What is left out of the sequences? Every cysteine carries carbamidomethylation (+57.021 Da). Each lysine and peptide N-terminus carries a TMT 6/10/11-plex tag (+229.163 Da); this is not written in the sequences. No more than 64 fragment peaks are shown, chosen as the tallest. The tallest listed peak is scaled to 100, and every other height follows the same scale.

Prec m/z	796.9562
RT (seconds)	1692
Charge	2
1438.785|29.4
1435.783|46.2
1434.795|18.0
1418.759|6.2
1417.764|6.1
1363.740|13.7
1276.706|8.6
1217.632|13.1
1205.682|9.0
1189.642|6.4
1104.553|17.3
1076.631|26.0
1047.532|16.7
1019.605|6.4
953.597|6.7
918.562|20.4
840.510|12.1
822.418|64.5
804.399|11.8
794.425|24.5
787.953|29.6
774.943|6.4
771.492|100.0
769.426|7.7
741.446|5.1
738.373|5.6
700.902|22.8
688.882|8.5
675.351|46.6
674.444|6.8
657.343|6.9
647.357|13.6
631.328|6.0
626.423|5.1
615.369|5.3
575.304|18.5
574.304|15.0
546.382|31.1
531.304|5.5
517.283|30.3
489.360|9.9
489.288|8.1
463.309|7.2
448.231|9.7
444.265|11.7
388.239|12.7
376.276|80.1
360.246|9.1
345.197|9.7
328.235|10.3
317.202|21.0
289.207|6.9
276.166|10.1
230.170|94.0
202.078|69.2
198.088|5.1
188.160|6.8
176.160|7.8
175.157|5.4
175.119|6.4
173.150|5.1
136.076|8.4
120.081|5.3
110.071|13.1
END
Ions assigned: y5 771.49; tag ion 230.17; y1 376.28; b6 822.42; b5 675.35; y3 546.38; b3 517.28; precursor-H2O^2+ 787.95; y8 1076.63; a6 794.43; b1 317.20; y6 918.56; b9 1104.55; b8 1047.53; b4 574.30; a5 647.36; b10 1217.63; b2 388.24; y2 489.36; a2 360.25; y9 1205.68; y10 1276.71; a3 489.29; b5-H2O 657.34; a1 289.21; y4 674.44; y7 1019.61; a10 1189.64; immonium F 120.08
ID: SAEGTFPQGIK, probability 0.99
Mods: only the fixed ones; Formula: C66[13C]8H119N15[15N]2O21; Bond coverage: 10 of 10; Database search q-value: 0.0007; Neutral mass: 1591.898 Da; Residues the ladder does not order: none

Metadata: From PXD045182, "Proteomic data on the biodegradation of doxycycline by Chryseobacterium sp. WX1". Species of origin: Chryseobacterium sp. P567. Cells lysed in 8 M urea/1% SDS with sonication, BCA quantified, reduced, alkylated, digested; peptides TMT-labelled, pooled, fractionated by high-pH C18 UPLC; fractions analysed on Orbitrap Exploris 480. The sample: strain: WX1; material: cells; time: 24 h; medium: doxycycline degradation medium. The protease here was trypsin. Setup: Orbitrap Exploris 480, HCD.